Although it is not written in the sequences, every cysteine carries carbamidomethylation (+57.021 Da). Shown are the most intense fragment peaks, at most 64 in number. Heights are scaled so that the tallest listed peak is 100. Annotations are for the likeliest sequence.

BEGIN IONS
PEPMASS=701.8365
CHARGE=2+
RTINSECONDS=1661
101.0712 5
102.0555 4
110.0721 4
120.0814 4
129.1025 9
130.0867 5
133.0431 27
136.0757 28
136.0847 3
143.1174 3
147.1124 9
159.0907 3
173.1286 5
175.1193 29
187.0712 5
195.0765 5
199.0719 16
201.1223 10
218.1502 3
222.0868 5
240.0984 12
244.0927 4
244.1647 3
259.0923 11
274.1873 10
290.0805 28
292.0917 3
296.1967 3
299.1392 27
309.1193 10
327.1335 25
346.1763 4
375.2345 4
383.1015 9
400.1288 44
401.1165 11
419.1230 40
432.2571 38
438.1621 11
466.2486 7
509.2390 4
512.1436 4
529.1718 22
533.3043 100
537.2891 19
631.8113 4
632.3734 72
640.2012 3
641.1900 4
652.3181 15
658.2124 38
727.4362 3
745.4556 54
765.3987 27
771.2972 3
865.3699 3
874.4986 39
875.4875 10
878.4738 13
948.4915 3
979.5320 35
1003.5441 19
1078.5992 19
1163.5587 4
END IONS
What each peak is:
| m/z | ion |
|---|---|
| 175.1193 | y1 +R |
| 274.1873 | y2 +V |
| 375.2345 | y3 +T |
| 432.2571 | y4 +G |
| 533.3043 | y5 +T |
| 632.3734 | y6 +V |
| 745.4556 | y7 +L |
| 874.4986 | y8 +E |
| 1003.5441 | y9 +E |
| 240.0984 | b2 +[-17.0265]-QQ |
| 400.1288 | b3 +C |
| 529.1718 | b4 +E |
| 658.2124 | b5 +E |
| 771.2972 | b6 +L |
| 222.0868 | b2-H2O |
| 383.1015 | b3-NH3 |
| 512.1436 | b4-NH3 |
| 640.2012 | b5-H2O |
| 641.1900 | b5-NH3 |
| 173.1286 | int(VT-CO) |
| 201.1223 | int(VT) |
| 259.0923 | int(EE) |
| 290.0805 | int(CE) |
| 419.1230 | int(CEE) |
| 101.0712 | imm Q |
| 102.0555 | imm E |
| 133.0431 | imm C(cam) |
Possible identities:
* [-17.0265]-QQCEELVTGTVR [high, 99%]
Theoretical neutral mass: 1401.6558 Da
Share of listed intensity explained: 64%
Neutral mass: 1401.658 Da

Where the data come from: The sample comes from Homo sapiens. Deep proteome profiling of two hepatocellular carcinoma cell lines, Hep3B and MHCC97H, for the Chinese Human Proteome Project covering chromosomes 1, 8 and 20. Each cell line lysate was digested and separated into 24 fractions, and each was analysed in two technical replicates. Sample details: run type: fraction series; strain: MHCC97H; material: cells; health: hepatocellular carcinoma; method: Q Exactive, data-dependent LC-MS/MS; fraction: fraction 20. Acquired with HCD fragmentation.